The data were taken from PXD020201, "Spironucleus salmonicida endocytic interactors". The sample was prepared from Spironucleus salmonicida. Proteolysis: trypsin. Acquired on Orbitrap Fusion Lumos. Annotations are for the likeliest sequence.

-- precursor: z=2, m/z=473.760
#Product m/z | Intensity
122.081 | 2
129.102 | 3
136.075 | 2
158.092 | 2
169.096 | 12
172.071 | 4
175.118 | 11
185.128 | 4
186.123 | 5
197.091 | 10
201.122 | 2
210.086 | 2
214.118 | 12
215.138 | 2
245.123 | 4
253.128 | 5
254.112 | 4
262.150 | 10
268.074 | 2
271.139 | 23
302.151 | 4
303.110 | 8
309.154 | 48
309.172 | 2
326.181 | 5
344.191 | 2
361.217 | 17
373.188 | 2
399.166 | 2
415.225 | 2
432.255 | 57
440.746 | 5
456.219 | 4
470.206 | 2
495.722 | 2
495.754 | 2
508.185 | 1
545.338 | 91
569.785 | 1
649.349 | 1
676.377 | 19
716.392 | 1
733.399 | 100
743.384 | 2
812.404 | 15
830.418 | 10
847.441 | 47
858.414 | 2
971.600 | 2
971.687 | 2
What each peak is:
158.092  y1-NH3
172.071  int(NG)
175.118  y1
185.128  int(LA)
186.123  a2
197.091  b2-NH3
214.118  b2
245.123  y2-NH3
253.128  b3-H2O
254.112  b3-NH3
262.150  y2
271.139  b3
302.151  int(GML)
303.110  int(NGM)
344.191  y3-NH3
361.217  y3
373.188  int(GMLA)
415.225  y4-NH3
432.255  y4
545.338  y5
676.377  y6
733.399  y7
830.418  y8-NH3
847.441  y8
Sequence: VNGMLAVSR (prob. 0.99)
Modified residues: none | Formula: C39H71N13O12S | Calculated monoisotopic mass: 945.5066 Da | Intensity explained: 78% | Cleavages seen: 8 of 8 | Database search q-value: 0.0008 | Protein match: Protein phosphatase 2C (SS50377_16590, V6LG99) | Position in protein: 250-258 | Species: Spironucleus salmonicida | Neutral mass: 945.505 Da